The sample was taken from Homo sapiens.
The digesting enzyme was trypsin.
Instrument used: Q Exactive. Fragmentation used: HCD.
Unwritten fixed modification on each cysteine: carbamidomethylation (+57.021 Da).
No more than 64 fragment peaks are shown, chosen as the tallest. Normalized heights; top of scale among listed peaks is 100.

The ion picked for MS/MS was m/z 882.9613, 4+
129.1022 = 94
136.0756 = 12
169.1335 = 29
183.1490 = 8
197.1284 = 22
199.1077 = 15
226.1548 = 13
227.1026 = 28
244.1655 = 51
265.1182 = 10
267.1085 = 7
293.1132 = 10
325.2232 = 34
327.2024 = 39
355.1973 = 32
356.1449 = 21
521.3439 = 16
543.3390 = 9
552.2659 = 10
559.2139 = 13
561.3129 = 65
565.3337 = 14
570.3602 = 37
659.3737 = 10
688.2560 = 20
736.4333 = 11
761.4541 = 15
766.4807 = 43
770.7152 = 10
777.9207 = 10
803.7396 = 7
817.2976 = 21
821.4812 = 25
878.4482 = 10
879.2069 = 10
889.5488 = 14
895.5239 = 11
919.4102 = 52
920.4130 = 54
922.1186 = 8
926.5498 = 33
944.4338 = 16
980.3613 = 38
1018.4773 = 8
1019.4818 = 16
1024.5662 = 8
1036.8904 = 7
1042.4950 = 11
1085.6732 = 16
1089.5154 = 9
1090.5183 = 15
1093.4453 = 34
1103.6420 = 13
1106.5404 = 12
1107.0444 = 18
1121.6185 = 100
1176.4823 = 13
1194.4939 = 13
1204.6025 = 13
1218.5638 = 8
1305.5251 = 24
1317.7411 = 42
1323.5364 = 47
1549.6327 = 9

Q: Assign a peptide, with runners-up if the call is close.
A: {"YEEHEEYITEPEKPIPVKPVPEEPVPTKPK": 0.99}

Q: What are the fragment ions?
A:
mz,ion
244.1655,y2
570.3602,y5
766.4807,y7
895.5239,y8
1024.5662,y9
1121.6185,y10
561.3129,y10++
1317.7411,y12
659.3737,y12++
821.4812,y15++
926.5498,y17++
1103.6420,y20++
293.1132,b2
559.2139,b4
688.2560,b5
817.2976,b6
980.3613,b7
1093.4453,b8
1194.4939,b9
1323.5364,b10
1549.6327,b12
944.4338,b15++
1042.4950,b17++
1106.5404,b18++
1204.6025,b20++
129.1022,y1-H2O
226.1548,y2-H2O
1176.4823,b9-H2O
1305.5251,b10-H2O
265.1182,a2
878.4482,precursor-H2O++++
169.1335,internal-PV-CO
197.1284,internal-PV
199.1077,internal-PT
227.1026,internal-EP
267.1085,internal-EH
325.2232,internal-PVK
327.2024,internal-PTK
355.1973,internal-PEK
356.1449,internal-EPE
521.3439,internal-PVKPV
552.2659,internal-PVPEE
565.3337,internal-PEKPI
136.0756,immonium Y
1107.0444,b18++ isotope